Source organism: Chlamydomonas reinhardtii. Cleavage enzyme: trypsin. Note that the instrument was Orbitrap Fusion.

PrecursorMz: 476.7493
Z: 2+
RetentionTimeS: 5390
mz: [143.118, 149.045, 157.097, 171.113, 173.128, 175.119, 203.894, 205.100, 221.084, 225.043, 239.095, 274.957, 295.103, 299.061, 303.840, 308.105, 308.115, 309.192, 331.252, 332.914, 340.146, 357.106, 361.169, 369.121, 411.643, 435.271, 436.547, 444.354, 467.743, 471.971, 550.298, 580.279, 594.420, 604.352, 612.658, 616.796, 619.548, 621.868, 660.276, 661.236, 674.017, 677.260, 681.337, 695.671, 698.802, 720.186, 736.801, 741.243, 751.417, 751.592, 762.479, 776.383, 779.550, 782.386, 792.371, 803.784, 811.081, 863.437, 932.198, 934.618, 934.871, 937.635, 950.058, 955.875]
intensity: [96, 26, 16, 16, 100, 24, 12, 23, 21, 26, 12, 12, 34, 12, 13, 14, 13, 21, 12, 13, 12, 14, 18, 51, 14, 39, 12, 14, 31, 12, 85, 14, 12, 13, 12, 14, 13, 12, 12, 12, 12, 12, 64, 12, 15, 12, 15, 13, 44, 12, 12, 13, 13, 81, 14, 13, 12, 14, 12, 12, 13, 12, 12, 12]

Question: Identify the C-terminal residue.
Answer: R, arginine.

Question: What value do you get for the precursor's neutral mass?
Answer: 951.484 Da, which is the difference m/z − 1.00728 multiplied by 2.

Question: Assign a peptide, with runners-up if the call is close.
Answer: GLTMDFIR
Confidence in the match: 99%

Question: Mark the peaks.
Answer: {"175.12": "y1", "435.27": "y3", "550.30": "y4", "681.34": "y5", "782.39": "y6", "171.11": "b2", "143.12": "a2", "467.74": "prec-H2O^2"}

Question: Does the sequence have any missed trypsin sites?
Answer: Count: 0.

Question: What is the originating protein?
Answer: Hypoxanthine phosphoribosyltransferase (CHLRE_17g708100v5, A8IR93), residues 89 to 96.